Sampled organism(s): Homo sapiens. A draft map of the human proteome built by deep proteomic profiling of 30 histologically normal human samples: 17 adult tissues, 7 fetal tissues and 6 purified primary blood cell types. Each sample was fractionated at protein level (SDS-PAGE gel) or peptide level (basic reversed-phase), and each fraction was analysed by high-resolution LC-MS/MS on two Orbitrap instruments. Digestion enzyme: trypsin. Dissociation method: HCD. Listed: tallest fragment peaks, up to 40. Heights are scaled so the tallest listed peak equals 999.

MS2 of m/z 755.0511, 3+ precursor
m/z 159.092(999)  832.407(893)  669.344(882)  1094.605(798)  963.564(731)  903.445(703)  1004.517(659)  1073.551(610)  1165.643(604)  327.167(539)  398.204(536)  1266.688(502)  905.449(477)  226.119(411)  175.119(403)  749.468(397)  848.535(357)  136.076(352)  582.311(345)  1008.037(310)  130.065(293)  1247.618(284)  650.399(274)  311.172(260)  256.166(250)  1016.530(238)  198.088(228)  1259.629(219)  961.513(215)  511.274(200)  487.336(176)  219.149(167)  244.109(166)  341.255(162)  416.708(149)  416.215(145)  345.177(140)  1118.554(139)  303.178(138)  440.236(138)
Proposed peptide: [Carbamyl]-GPLLGHTDAVWGLAYSAAHQR - secure, 99%
PTMs: carbamylation on the N-terminus
Monoisotopic mass: 2262.1294 Da
Explained intensity: 54%
Bond coverage: 14 of 20
Protein: Striatin (STRN, O43815)
Position in protein: 563-583
Taxon: Homo sapiens
Order not shown by the fragments: G1-P2, L4-A9
Identified fragments: 136.076: imm Y, 159.092: imm W, 175.119: y1+, 198.088: b2+, 244.109: WG internal, 303.178: y2+, 311.172: b3+, 416.708: y7++, 440.236: y3+, 511.274: y4+, 582.311: y5+, 669.344: y6+, 832.407: y7+, 903.445: y8+, 905.449: b9+, 1004.517: b10+, 1016.530: y9+, 1073.551: y10+, 1247.618: b12+, 1259.629: y11+